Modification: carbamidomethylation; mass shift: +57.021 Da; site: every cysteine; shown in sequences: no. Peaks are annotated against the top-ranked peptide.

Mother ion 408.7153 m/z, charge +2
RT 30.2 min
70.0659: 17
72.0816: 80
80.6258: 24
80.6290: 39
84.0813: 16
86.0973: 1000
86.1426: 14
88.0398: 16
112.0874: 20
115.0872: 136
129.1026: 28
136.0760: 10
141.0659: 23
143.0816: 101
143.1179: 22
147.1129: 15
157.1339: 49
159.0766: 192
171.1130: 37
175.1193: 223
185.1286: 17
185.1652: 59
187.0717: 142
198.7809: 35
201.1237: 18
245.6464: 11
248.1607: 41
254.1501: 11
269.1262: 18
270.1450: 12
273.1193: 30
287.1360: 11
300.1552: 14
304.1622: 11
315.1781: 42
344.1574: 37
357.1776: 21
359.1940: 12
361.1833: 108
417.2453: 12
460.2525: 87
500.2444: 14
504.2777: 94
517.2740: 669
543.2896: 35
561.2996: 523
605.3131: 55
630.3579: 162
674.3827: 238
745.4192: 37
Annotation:
immonium V 72.08
immonium L/I 86.10
a1 88.04
immonium R-NH3 112.09
LG-CO internal 143.12
AL-CO internal 157.13
a2 159.08
LG internal 171.11
y1 175.12
AL internal 185.13
b2 187.07
y2-NH3 273.12
b3 300.16
y3-NH3 344.16
b4 357.18
y3 361.18
y4 460.25
y5-NH3 500.24
y5 517.27
y6 630.36
Sequences that fit:
#1 DALGVADR: 99%
Error: +2.8 ppm | Backbone bonds with an ion: 5 of 7 | Protein: Small ribosomal subunit protein uS12 (rpsL, A0AAE6ISP4) | Precursor neutral mass: 815.416 Da | Residues whose order the peaks leave open: D1-A2, A6-D7
Probably co-isolated: AALGSLER, 2+, precursor 408.73. Ions: b2 143.08, y2 304.16, y3 417.25, y4 504.28, y5 561.30, y6 674.38, y7 745.42

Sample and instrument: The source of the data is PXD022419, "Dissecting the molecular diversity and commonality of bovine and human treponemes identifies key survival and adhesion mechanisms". Sample details: organism: Treponema phagedenis; material: cell pellet. Digest: trypsin. Instrument for these spectra: Q Exactive.